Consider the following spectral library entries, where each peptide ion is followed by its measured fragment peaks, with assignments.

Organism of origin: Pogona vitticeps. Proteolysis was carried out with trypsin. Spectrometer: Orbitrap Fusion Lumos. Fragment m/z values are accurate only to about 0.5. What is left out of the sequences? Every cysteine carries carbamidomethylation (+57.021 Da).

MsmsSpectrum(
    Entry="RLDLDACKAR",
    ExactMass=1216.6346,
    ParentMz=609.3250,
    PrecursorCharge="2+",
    ions={173.14: 173, 175.22: (124, "y1"), 385.32: (209, "b3"), 517.17: 110, 530.63: 91, 534.66: 87, 554.09: 103, 560.25: 92, 563.75: 172, 565.92: 129, 571.31: 83, 575.84: 83, 579.64: 130, 586.94: 78, 588.21: 81, 592.33: 95, 595.30: (248, "b5-H2O"), 601.06: 999, 613.38: (321, "b5"), 644.57: 88, 652.52: 91, 670.98: 88, 687.15: 75, 689.30: 80, 696.50: 229, 720.44: (112, "y6"), 737.22: 84, 739.73: 85, 746.99: 557, 774.16: 90, 789.48: 88, 797.94: 150, 803.61: 160, 812.29: 649, 833.49: (320, "y7"), 856.80: 75, 972.48: (77, "b8"), 1043.58: (153, "b9"), 1061.62: (146, "y9"), 1158.61: 76}
)
Match confidence: very strong, 99%

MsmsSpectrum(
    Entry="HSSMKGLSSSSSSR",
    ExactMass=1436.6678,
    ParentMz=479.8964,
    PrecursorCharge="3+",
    ions={225.22: (126, "b2"), 305.88: 150, 348.47: 131, 357.38: 294, 371.39: (222, "b7++"), 400.53: 122, 405.73: (129, "y8++ or b8-H2O++"), 422.65: 133, 426.36: 128, 436.25: (263, "y4"), 441.64: 209, 443.27: (131, "b4"), 447.29: 192, 449.32: (111, "b9-H2O++"), 453.16: 126, 459.21: 199, 462.10: 243, 465.69: 116, 468.11: 307, 471.55: 169, 473.99: (999, "parent-H2O+++"), 474.70: 314, 498.44: (145, "y10++"), 523.30: (257, "y5"), 551.23: 120, 571.34: (137, "b5"), 575.30: 137, 594.75: 136, 600.47: 120, 607.44: (151, "y12++"), 610.34: (658, "y6"), 628.38: (130, "b6"), 641.74: 127, 646.47: 111, 651.08: (443, "y13++"), 655.86: 123, 679.35: (111, "y7-H2O"), 697.32: (833, "y7"), 810.50: (128, "y8"), 867.47: (387, "y9")}
)
Match confidence: very strong, 99%

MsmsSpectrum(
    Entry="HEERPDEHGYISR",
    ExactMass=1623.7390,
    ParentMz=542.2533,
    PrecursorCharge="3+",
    ions={174.10: 116, 223.17: 130, 303.17: 248, 382.86: (231, "b6++"), 391.82: 245, 402.26: 143, 422.37: 121, 426.26: 280, 431.46: (146, "y7++"), 447.27: (268, "b7++"), 456.27: 292, 501.64: 146, 515.80: (175, "b8++"), 518.18: 135, 522.54: 135, 530.51: 273, 532.86: 182, 533.79: 382, 536.42: (522, "parent-H2O+++"), 537.31: 234, 554.37: 300, 563.17: 188, 595.38: (299, "y5"), 596.63: 163, 605.33: 111, 625.88: (124, "b10++"), 627.25: 114, 633.68: 172, 639.62: 530, 673.22: 172, 680.02: (541, "y11++"), 683.43: 629, 732.39: (111, "y6"), 735.55: (190, "y12-H2O++"), 744.53: (999, "y12++"), 764.32: (232, "b6"), 782.48: 270, 861.47: (175, "y7"), 893.38: (150, "b7"), 911.51: 248}
)
Match confidence: very strong, 99%